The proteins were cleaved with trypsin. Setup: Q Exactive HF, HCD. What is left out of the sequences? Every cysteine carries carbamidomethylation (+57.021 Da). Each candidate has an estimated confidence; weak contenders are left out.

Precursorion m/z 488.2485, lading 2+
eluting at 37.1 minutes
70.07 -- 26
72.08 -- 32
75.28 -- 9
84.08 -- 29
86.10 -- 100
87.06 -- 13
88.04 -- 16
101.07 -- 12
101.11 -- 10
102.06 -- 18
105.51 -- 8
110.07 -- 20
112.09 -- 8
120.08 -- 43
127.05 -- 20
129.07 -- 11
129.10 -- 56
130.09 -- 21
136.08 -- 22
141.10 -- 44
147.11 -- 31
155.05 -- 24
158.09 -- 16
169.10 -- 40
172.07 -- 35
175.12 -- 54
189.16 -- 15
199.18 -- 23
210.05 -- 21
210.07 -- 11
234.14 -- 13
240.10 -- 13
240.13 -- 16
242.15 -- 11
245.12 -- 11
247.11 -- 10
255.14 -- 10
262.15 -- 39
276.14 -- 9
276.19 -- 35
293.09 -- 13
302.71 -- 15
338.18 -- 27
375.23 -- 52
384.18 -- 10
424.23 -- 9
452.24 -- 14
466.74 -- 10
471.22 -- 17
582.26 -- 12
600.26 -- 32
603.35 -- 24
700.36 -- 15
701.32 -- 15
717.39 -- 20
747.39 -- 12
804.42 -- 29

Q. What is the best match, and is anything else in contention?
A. GNSNDLLSR
ID confidence: secure
Could also be: none

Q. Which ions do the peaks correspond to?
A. 86.10: Imm-L/I | 87.06: Imm-N | 88.04: Imm-D | 112.09: Imm-R-NH3 | 155.05: b2-NH3 | 158.09: y1-NH3 | 172.07: b2 | 175.12: y1 | 245.12: y2-NH3 | 262.15: y2 | 375.23: y3 | 603.35: y5 | 700.36: y6-NH3 | 717.39: y6 | 804.42: y7

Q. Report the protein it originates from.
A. Microtubule-actin cross-linking factor 1 (vab-10, A0A1N7SYP3, Caenorhabditis elegans), residues 534 to 542 (other genes whose proteins hold it: 2).

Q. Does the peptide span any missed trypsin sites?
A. Count: 0.

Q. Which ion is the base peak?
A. m/z 86.10 is assigned as Imm-L/I, that is, the immonium ion of leucine or isoleucine.

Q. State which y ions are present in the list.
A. y1, y2, y3, y5, y6 and y7.